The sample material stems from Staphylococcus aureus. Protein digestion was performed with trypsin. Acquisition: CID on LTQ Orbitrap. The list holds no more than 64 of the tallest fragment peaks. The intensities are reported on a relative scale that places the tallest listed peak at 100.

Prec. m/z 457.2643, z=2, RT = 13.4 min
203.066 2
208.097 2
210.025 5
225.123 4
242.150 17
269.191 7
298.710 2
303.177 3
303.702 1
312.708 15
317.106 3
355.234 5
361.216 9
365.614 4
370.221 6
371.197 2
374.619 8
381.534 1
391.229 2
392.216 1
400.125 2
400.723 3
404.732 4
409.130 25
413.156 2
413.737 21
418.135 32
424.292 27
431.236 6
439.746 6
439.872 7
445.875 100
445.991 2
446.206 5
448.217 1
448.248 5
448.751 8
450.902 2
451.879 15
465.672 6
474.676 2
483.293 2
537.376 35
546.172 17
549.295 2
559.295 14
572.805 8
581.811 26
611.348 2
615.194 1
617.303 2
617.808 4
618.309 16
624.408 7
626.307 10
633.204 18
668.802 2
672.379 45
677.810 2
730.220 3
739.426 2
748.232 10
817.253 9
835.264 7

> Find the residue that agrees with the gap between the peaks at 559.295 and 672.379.
The spacing of 113.084 matches leucine or isoleucine (L/I), whose residue mass is 113.084.

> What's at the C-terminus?
It is arginine (R).

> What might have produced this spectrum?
{"LQIQQQR": "99%"}

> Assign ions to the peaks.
[(225.12, "b2-17"), (242.15, "b2"), (303.18, "y2"), (355.23, "b3"), (400.72, "y6(2+)"), (431.24, "y3"), (448.75, "precursor-17(2+)"), (483.29, "b4"), (559.30, "y4"), (611.35, "b5"), (672.38, "y5")]

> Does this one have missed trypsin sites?
No.

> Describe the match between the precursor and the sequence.
The theoretical m/z is 457.2643, which gives an error of -0.1 ppm.

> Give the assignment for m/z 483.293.
mz=483.293; ion=b4; description=the first 4 residues (LQIQ), charge 1+